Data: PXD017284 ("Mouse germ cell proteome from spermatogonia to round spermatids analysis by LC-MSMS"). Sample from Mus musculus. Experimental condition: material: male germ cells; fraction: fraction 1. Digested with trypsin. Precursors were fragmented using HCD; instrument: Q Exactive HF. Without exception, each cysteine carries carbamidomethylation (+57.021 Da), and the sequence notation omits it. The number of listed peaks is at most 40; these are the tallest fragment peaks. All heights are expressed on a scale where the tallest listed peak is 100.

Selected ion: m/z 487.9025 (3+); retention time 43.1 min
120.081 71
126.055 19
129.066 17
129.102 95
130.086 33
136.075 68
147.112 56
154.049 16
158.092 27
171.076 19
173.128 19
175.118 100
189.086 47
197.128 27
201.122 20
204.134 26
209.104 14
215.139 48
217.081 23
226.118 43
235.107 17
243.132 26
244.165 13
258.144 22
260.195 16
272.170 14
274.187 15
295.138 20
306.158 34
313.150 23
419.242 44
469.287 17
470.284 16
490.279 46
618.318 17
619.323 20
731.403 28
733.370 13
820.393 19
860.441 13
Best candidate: SEPQSLSNEALMR - very strong, 99%
Mods: none | Explained intensity: 34%
Annotation: 158.092 y_1-17, 175.118 y_1, 189.086 a_2, 217.081 b_2, 295.138 PQS-18 internal, 306.158 y_2, 313.150 PQS internal, 419.242 y_3, 490.279 y_4, 619.323 y_5, 733.370 y_6, 820.393 y_7